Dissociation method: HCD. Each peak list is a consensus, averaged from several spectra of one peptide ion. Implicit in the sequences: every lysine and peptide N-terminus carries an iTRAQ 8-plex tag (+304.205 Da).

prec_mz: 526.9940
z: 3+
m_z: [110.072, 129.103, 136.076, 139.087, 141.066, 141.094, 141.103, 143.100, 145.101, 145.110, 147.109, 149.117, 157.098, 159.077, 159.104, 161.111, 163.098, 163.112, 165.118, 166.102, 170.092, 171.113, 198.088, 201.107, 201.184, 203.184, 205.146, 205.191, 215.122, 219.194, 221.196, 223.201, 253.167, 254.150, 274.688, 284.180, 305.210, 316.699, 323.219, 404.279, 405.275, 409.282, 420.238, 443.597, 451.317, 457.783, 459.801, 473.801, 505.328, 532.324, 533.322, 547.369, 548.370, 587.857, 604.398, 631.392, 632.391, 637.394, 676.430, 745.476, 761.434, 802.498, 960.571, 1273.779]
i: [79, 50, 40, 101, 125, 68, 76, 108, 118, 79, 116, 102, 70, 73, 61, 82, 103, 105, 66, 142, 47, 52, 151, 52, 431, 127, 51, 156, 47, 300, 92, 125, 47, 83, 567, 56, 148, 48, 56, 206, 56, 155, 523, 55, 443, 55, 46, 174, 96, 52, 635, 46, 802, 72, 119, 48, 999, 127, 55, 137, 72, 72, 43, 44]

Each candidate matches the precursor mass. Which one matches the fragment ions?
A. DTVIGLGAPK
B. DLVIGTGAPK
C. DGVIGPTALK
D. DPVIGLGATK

Answer: B

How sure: very high, 99%
Labelled peaks:
mz,ion
141.066,int. GT-H2O
159.077,int. GT
171.113,int. IG
274.688,y2²⁺
305.210,whole tag
420.238,b1
451.317,y1
505.328,a2
533.322,b2
548.370,y2
604.398,a3
632.391,b3
676.430,y4
745.476,b4
802.498,b5
960.571,b7